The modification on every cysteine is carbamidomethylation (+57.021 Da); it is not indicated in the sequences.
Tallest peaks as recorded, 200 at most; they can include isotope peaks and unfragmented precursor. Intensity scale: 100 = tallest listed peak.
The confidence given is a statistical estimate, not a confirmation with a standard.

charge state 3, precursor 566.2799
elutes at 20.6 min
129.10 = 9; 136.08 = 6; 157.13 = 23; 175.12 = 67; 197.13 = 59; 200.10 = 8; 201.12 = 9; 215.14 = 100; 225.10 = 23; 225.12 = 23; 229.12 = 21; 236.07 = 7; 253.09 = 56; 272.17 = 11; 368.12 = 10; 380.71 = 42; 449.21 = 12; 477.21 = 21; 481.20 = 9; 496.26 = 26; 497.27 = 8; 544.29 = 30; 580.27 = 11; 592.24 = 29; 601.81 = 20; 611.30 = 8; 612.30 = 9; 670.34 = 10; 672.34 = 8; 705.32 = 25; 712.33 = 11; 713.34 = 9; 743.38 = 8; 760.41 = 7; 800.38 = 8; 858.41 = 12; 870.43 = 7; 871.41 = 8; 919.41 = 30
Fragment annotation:
175.12 → y1
760.41 → y6
380.71 → y6²⁺
544.29 → y9²⁺
601.81 → y10²⁺
670.34 → y11²⁺
672.34 → y5-NH3
743.38 → y6-NH3
858.41 → y7-NH3
225.12 → b2-H2O
477.21 → b4-H2O
592.24 → b5-H2O
705.32 → b6-H2O
919.41 → b8-H2O
215.14 → a2
200.10 → internal AQ
201.12 → internal LD-CO
225.10 → internal DH-CO
229.12 → internal LD
253.09 → internal DH
368.12 → internal DHD
481.20 → internal LDHD
Candidate sequences: {"ELDHDLVDAQETRR": 0.90}
Elemental formula: C69H113N23O27
Theoretical neutral mass: 1695.8176 Da
Share of listed intensity explained: 71%
Bond coverage: 5 of 13
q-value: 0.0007
Precursor neutral mass: 1695.818 Da
Stretches of unproven order: E1-D3, L6-D8, A9-R13

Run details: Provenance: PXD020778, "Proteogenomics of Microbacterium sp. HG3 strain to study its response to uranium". Material from Microbacterium sp. was analysed. Recorded for this sample: strain: HG3. The proteins underwent trypsin digestion. These spectra were measured on Q Exactive HF.